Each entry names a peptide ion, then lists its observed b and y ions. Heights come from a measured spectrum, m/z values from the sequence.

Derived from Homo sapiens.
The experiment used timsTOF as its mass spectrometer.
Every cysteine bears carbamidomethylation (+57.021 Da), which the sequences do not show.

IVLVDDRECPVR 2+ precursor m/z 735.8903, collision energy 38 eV
326.244 55 b3
531.271 100 y4
655.366 91 b6
660.313 96 y5
811.467 22 b7
816.414 53 y6
931.441 49 y7
940.510 64 b8
1046.468 54 y8
1100.541 52 b9
1145.537 34 y9
1197.593 40 b10
1258.621 38 y10

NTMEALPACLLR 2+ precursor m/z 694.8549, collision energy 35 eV
288.203 45 y2
347.138 35 b3
476.181 32 b4
547.218 50 b5
561.318 25 y4
632.355 39 y5
660.302 30 b6
729.408 100 y6
842.492 42 y7
913.529 49 y8
1042.571 35 y9
1101.507 33 b10
1173.612 25 y10

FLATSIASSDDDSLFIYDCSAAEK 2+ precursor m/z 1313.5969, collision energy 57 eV
505.262 100 y5
633.361 85 b6
665.292 67 y6
704.398 51 b7
780.319 65 y7
791.430 33 b8
878.462 64 b9
943.383 79 y8
993.489 50 b10
1056.467 44 y9
1108.516 64 b11
1203.535 51 y10
1403.651 10 y12

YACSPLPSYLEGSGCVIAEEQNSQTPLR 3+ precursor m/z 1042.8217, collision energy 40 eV
385.256 81 y3
486.303 58 y4
601.294 65 y10^2
614.362 40 y5
692.307 63 b6
701.394 84 y6
815.437 28 y7
1039.455 67 b9
1044.505 84 y19^2
1072.538 43 y9
1218.079 100 y22^2
1272.618 76 y11
1274.621 25 y23^2

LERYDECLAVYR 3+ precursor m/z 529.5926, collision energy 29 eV
339.166 38 b5^2
403.688 63 b6^2
437.251 100 y3
508.288 72 y4
562.298 33 b4
621.372 58 y5
672.822 55 y10^2
677.325 38 b5
737.343 39 y11^2
806.368 22 b6
966.399 36 b7